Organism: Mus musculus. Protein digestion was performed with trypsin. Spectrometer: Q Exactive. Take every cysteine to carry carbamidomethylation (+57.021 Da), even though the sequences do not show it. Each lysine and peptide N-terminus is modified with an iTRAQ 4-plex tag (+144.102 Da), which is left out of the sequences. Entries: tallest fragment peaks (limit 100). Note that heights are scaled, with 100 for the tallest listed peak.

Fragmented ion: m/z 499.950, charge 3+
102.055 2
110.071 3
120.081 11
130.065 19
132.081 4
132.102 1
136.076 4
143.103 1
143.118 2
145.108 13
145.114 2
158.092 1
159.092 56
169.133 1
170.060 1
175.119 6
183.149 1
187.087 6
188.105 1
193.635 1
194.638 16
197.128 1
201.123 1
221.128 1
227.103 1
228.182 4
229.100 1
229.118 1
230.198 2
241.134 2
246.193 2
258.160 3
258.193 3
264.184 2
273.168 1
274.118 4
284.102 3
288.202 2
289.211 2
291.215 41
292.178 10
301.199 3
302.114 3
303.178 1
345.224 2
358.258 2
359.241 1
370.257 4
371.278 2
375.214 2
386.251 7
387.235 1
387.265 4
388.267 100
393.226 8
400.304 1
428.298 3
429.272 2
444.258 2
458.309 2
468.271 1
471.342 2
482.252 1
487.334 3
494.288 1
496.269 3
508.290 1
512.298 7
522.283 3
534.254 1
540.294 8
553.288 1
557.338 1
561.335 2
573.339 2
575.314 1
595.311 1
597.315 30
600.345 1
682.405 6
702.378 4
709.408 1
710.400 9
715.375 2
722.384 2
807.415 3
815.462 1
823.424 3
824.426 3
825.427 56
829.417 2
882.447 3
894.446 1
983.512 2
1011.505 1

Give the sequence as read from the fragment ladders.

The uncharged mass of the precursor at m/z 499.950 (3+) is 1496.828 Da.

Start at 19.018 (water plus a proton) and follow the y series from the C-terminus:
y1 291.215: +272.197 = K(+144.10)
y2 388.267: +97.052 = P
y3 487.334: +99.067 = V
Subtract the last y ion from the whole peptide (MH+): 1010.50 = an open gap

b series, reading in from the N-terminus, initial value a proton (1.007):
b1 292.178: +291.171 = F with the terminal +144.10
b2 393.226: +101.048 = T
b3 540.294: +147.068 = F
b4 597.315: +57.021 = G
b5 710.400: +113.085 = L/I
b6 825.427: +115.027 = D
b7 1011.505: +186.078 = W
How far from the last b ion to MH+ minus water? 468.32 = an open gap

The peptide in the match is FTFGLDWVPK, at 1496.827 Da by calculation. These steps cannot tell L from I.

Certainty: 99%
Explained peaks:
291.22  y1
388.27  y2
194.64  y2 2+
487.33  y3
292.18  b1
393.23  b2
540.29  b3
597.32  b4
710.40  b5
825.43  b6
1011.51  b7
370.26  y2-H2O
375.21  b2-H2O
522.28  b3-H2O
807.42  b6-H2O
264.18  a1
512.30  a3
682.41  a5
983.51  a7
169.13  internal-VP-CO
197.13  internal-VP
201.12  internal-LD-CO
229.12  internal-LD
274.12  internal-DW-CO
302.11  internal-DW
120.08  imm F
159.09  imm W
145.11  tag ion